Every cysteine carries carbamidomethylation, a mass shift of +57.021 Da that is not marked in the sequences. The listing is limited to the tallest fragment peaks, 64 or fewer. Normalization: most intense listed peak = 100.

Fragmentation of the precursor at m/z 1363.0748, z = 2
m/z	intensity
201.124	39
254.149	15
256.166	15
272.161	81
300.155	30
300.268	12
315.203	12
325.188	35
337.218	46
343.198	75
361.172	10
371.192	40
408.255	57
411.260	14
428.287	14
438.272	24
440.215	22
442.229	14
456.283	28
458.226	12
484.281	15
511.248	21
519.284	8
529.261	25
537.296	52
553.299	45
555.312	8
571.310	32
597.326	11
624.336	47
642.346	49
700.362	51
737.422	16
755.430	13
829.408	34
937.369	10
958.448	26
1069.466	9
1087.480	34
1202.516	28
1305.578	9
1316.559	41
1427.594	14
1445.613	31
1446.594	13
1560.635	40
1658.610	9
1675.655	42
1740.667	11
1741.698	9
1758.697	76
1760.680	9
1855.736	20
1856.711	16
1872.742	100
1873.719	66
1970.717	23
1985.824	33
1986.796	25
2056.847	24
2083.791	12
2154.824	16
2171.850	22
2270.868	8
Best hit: SLAALDALNT[Phospho]DDENDEEEYEAWK[Label:2H(4)]
Chance of being right: 99%
Modifications: phosphorylation on T10 and a SILAC label on K23
Theoretical neutral mass: 2724.1266 Da
Matched intensity: 78%
Organism: Homo sapiens
Residues the ladder does not order: S1-L2, N9-T10, W22-K23
Explained peaks:
201.124,b2
254.149,b3-H2O
256.166,int. LAA
272.161,b3
300.155,int. ALD
315.203,a4
325.188,b4-H2O
337.218,y2
343.198,b4
371.192,int. AALD
408.255,y3
428.287,a5
438.272,b5-H2O
456.283,b5
519.284,y4-H2O
537.296,y4
553.299,b6-H2O
571.310,b6
624.336,b7-H2O
642.346,b7
700.362,y5
737.422,b8-H2O
755.430,b8
829.408,y6
958.448,y7
1087.480,y8
1202.516,y9
1316.559,y10
1427.594,y11-H2O
1445.613,y11
1560.635,y12
1675.655,y13
1758.697,y14-H3PO4
1872.742,y15-H3PO4
1970.717,y15
1985.824,y16-H3PO4
2056.847,y17-H3PO4
2083.791,y16
2154.824,y17

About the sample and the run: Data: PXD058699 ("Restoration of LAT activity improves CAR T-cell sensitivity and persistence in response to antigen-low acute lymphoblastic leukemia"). The origin of the sample is Homo sapiens. Sample details: strain: Jurkat (CD22BBz CAR clone) co-incubated with NALM6; material: cells; time: 15 min co-incubation; extract: phosphopeptides (TiO2 and Fe-NTA enrichment); fraction: high pH fraction 5. enzyme=trypsin. Fragmentation by HCD; spectra measured on Q Exactive HF-X.